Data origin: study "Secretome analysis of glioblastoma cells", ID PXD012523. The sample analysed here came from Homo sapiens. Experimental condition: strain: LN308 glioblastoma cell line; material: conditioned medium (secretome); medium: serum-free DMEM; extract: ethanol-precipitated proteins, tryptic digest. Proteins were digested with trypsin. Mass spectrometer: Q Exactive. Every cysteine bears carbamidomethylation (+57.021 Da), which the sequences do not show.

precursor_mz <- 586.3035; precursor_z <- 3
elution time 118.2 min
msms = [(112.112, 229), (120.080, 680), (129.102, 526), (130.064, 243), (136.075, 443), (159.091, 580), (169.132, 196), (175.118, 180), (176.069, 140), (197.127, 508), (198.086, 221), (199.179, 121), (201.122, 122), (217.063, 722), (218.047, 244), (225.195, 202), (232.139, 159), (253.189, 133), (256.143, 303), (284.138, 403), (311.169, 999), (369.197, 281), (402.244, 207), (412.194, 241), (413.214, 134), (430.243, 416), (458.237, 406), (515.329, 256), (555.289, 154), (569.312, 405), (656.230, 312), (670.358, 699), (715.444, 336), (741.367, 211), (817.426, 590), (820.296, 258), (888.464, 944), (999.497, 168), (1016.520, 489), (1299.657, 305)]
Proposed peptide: VAGQGGLASQGGGDSLLGGR
Confidence: probable
Elemental formula: C71H121N25O27
Mass error: +1.3 ppm
Bond coverage: 7 of 19
Protein: Isoform 5 of Immunoglobulin-like and fibronectin type III domain-containing protein 1 (IGFN1, Q86VF2-5)
Protein's organism: Homo sapiens
Order taken from the database: V1-G5, G6-S9, G11-S15, L17-G18
Annotation:
- 175.12: y1
- 232.14: y2
- 402.24: y4
- 413.21: b5
- 515.33: y5
- 888.46: y10
- 999.50: y11-NH3
- 1016.52: y11